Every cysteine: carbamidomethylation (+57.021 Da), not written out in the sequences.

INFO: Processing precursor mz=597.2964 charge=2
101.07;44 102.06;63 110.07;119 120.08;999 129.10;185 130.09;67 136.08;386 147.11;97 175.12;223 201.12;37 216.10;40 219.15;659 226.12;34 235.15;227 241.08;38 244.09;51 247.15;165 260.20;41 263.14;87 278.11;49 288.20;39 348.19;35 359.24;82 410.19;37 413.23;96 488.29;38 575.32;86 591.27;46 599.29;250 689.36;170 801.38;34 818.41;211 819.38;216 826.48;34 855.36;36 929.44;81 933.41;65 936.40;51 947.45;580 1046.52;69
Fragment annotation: 102.06: immonium E | 120.08: immonium F | 175.12: y1 | 216.10: internal EN-CO | 219.15: a2 | 244.09: internal EN | 247.15: b2 | 288.20: y2 | 348.19: a3 | 359.24: y3 | 488.29: y4 | 575.32: y5 | 689.36: y6 | 801.38: y7-NH3 | 818.41: y7 | 929.44: y8-H2O | 947.45: y8 | 1046.52: y9
Suggested sequence: FVEENSEAIR (confidence 99%)
Elemental formula: C51H80N14O19 | Monoisotopic mass: 1192.5724 Da | Precursor error: +4.9 ppm | Explained intensity: 62% | Bond coverage: 9 of 9 | Order not shown by the fragments: none

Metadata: The sample material stems from Candida albicans. Recorded for this sample: material: isolated mitochondria; extract: FASP trypsin digest. Proteins were digested with trypsin. Which instrument and fragmentation? LTQ Orbitrap Elite and HCD.